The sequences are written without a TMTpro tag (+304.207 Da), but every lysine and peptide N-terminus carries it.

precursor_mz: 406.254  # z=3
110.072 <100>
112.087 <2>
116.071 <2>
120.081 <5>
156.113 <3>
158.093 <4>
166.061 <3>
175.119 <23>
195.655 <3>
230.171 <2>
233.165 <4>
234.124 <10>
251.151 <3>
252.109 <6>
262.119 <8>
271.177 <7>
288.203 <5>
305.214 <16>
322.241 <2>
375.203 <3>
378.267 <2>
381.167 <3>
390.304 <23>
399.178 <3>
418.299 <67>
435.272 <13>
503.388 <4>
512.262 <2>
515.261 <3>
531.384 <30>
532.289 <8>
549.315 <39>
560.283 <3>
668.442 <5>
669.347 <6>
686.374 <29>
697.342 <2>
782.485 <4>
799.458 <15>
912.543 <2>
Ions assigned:
110.072 H immonium
112.087 R-NH3 immonium
120.081 F immonium
158.093 y1-NH3
175.119 y1
234.124 NF-CO internal
251.151 IH internal
252.109 HN internal
262.119 NF internal
271.177 y2-NH3
288.203 y2
305.214 intact tag
375.203 NFI internal
390.304 a1
399.178 HNF internal
418.299 b1
435.272 y3
503.388 a2
512.262 IHNF internal
531.384 b2
532.289 y4-NH3
549.315 y4
668.442 b3
669.347 y5-NH3
686.374 y5
782.485 b4
799.458 y6
Best match: IIHNFIR, probability 99%
PTMs: only the fixed ones
Monoisotopic mass: 1215.7413 Da
Matched intensity: 93%
Protein: LanC-like protein 2 (LANCL2, Q9NS86)
Organism: Homo sapiens
Neutral mass: 1215.740 Da
Order not fixed by the main ion series: none

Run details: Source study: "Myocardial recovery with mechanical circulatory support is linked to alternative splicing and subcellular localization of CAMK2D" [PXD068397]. Taxonomy: Homo sapiens. Peptides were generated by digestion with trypsin. For these measurements the instrument was Q Exactive HF-X. Fragment m/z values are singly charged equivalents where a charge could be assigned, and as recorded otherwise.